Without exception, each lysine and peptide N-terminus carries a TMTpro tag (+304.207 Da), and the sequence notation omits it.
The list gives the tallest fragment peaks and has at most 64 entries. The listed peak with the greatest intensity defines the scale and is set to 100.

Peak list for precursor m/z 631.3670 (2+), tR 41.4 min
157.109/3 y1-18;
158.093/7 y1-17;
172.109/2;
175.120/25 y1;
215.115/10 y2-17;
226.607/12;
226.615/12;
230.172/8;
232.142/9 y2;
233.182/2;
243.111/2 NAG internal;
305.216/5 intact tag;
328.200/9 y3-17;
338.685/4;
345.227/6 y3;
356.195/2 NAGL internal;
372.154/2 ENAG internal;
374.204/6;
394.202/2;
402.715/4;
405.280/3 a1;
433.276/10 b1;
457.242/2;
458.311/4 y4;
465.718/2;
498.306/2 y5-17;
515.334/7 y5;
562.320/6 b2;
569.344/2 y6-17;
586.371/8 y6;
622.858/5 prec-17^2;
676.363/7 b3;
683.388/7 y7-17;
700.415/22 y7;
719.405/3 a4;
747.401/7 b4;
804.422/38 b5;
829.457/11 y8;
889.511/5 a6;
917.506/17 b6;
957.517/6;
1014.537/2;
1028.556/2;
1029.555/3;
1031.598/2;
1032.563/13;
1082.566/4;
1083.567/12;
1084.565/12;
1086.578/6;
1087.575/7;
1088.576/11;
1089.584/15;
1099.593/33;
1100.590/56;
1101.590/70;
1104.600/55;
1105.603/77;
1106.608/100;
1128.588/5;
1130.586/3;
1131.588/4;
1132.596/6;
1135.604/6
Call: QENAGLLGR
Confidence: almost certain, 99%
PTMs: only the fixed ones
Molecular formula: C47[13C]7H93N15[15N]2O17
Mass error: +6.6 ppm
Share of listed intensity explained: 30%
Bond coverage: 8 of 8
Taxon: Mus musculus
Observed mass: 1260.719 Da
Order taken from the database: none

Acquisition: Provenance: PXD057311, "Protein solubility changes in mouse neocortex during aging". The origin of the sample is Mus musculus. Sample conditions: run type: fraction series; material: neocortex; fraction: basic pH fraction 54. Proteolysis: trypsin. Instrument = Orbitrap Exploris 480; fragmentation = HCD.